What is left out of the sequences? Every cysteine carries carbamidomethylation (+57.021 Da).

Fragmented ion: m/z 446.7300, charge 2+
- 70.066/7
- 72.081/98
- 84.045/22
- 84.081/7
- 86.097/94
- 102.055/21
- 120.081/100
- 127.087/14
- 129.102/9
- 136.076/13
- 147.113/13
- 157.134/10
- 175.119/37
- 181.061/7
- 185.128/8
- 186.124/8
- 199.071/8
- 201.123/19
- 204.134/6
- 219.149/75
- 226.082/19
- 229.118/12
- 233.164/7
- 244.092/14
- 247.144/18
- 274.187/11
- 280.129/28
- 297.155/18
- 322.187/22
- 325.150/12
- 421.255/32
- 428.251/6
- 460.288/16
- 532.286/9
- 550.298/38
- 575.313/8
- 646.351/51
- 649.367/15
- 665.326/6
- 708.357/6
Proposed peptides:
1. QDVEVFR 0.99
Modified residues: none | Formula: C39H61N11O13 | Share of listed intensity explained: 61% | Cleavages seen: 5 of 6 | Order not fixed by the main ion series: Q1-D2
Peaks accounted for:
120.08	imm F
72.08	imm V
219.15	VF-CO internal
550.30	y4
175.12	y1
421.26	y3
84.05	imm E-H2O
322.19	y2
102.06	imm E
226.08	b2-H2O
201.12	VE-CO internal
247.14	VF internal
649.37	y5
244.09	b2
229.12	VE internal
325.15	b3-H2O
532.29	y4-H2O

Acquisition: The protease here was trypsin. Tandem mass spectra were obtained on Q Exactive by means of HCD fragmentation.